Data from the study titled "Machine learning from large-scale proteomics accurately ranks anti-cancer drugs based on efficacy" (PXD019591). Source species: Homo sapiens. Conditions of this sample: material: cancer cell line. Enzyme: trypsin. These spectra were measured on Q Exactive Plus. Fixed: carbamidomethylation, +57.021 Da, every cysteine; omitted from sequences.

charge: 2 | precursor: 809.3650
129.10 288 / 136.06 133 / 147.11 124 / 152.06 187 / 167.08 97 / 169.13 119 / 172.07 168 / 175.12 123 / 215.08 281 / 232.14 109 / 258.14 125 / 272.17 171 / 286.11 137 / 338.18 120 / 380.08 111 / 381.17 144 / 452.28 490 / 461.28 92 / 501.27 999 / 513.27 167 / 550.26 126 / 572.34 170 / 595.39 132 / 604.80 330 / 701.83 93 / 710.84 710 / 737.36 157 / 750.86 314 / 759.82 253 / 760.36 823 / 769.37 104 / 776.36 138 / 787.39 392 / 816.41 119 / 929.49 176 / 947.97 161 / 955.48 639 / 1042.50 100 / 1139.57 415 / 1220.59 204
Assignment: VPDS[Phospho]PSPAPSLEEGR (0.99)
Chemical formula: C65H105N18O28P
Calculated monoisotopic mass: 1616.7083 Da
Precursor error: +4.4 ppm
Explained intensity: 45%
Protein match: Dachshund homolog 1 (DACH1, Q9UI36)
Taxon: Homo sapiens
Neutral mass: 1616.715 Da
Fragment matches: [(169.13, "a2"), (175.12, "y1"), (232.14, "y2"), (380.08, "internal PDS[Phospho]"), (381.17, "b4-H3PO4"), (604.80, "y12-H3PO4^2"), (710.84, "y14-H3PO4^2"), (759.82, "y14^2"), (760.36, "prec-H3PO4^2"), (769.37, "y7-H2O"), (787.39, "y7"), (955.48, "y9"), (1042.50, "y10"), (1139.57, "y11")]